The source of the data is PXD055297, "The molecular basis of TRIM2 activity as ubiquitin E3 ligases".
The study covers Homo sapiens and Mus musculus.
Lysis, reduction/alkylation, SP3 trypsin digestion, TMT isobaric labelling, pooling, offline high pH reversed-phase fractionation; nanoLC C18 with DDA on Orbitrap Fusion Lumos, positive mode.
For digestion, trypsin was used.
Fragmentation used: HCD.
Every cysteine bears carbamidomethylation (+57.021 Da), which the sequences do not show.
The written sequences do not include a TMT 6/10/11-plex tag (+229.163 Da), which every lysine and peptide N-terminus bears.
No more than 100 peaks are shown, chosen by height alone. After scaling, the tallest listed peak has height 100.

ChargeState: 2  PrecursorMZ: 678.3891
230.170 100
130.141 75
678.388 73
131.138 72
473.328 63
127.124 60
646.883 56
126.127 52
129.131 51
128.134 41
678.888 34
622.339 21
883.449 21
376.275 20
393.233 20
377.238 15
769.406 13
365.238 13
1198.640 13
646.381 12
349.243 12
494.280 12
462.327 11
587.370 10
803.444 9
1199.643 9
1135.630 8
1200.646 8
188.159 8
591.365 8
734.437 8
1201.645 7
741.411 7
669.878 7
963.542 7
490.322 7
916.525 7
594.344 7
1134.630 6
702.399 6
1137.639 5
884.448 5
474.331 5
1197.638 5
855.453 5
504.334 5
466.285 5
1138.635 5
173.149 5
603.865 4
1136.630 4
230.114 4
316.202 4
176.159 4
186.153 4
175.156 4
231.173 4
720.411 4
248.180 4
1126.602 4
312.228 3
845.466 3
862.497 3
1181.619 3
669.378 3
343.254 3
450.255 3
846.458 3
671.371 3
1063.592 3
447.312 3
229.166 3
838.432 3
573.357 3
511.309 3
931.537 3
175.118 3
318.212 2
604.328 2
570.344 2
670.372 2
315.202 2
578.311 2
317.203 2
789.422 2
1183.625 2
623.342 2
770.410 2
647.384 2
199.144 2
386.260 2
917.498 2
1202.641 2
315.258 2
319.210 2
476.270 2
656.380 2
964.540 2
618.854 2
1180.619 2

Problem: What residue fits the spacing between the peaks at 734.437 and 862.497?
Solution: The gap is 128.060, which matches glutamine (Q), residue mass 128.059.

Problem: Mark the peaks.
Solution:
mz,ion
376.28,y1
473.33,y2
587.37,y3
734.44,y4
862.50,y5
963.54,y6
393.23,b1
494.28,b2
622.34,b3
769.41,b4
883.45,b5
570.34,y3-NH3
845.47,y5-NH3
476.27,b2-H2O
604.33,b3-H2O
365.24,a1
466.29,a2
594.34,a3
741.41,a4
855.45,a5
669.38,prec-H2O++
669.88,prec-NH3++
678.39,prec++
230.17,intact tag
126.13,reporter
127.12,reporter
128.13,reporter
129.13,reporter
130.14,reporter
131.14,reporter
231.17,intact tag isotope
474.33,y2 isotope
623.34,b3 isotope
678.89,prec++ isotope
770.41,b4 isotope
884.45,b5 isotope
964.54,y6 isotope

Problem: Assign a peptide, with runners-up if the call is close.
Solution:
1) YTQFNPK, very high

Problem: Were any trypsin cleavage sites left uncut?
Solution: None were missed.